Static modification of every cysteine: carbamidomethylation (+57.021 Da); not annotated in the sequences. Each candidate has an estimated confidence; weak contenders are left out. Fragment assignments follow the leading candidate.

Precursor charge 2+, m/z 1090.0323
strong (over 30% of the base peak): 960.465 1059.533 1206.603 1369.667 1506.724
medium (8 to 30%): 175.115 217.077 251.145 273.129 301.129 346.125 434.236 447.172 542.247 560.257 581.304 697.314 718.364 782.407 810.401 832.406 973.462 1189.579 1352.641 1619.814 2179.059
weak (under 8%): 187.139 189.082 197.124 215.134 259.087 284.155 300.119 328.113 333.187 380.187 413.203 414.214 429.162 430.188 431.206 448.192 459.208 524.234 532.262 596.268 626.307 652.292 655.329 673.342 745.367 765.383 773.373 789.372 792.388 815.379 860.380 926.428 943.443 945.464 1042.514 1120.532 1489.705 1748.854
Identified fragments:
| m/z | ion |
|---|---|
| 333.19 | y3 +SAR |
| 434.24 | y4 +T |
| 581.30 | y5 +F |
| 718.36 | y6 +H |
| 832.41 | y7 +N |
| 960.47 | y8 +Q |
| 1059.53 | y9 +V |
| 1206.60 | y10 +F |
| 1369.67 | y11 +Y |
| 1506.72 | y12 +H |
| 1619.81 | y13 +L |
| 1748.85 | y14 +E |
| 560.26 | b5 |
| 673.34 | b6 +L |
| 810.40 | b7 +H |
| 973.46 | b8 +Y |
| 1120.53 | b9 +F |
| 815.38 | y7-NH3 |
| 943.44 | y8-NH3 |
| 1042.51 | y9-NH3 |
| 1189.58 | y10-NH3 |
| 1352.64 | y11-NH3 |
| 1489.71 | y12-NH3 |
| 413.20 | b4-H2O |
| 542.25 | b5-H2O |
| 655.33 | b6-H2O |
| 792.39 | b7-H2O |
| 532.26 | a5 |
| 782.41 | a7 |
| 945.46 | a8 |
| 2179.06 | prec |
| 301.13 | HY internal |
| 328.11 | SEE-H2O internal |
| 346.13 | SEE internal |
| 414.21 | LHY internal |
| 447.17 | TSEE internal |
| 459.21 | SEEL internal |
Peptide: ITSEELHYFVQNHFTSAR
Assignment confidence: secure
Modified residues: none
Precursor error: +0.3 ppm
Cleavages seen: 12 of 17
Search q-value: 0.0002
Protein: Cytochrome b-c1 complex subunit 2, mitochondrial (Uqcrc2, Q9DB77)
Residues: 200-217
Measured neutral mass: 2178.050 Da

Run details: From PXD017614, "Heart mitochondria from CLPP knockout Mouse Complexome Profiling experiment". The analysed material came from Mus musculus. The sample: material: heart mitochondria; extract: digitonin, BN-PAGE gel slices. The enzyme used for digestion was trypsin. Acquisition instrument: Q Exactive. Multiply charged fragments may be listed at their singly charged m/z, since the data were charge-deconvoluted.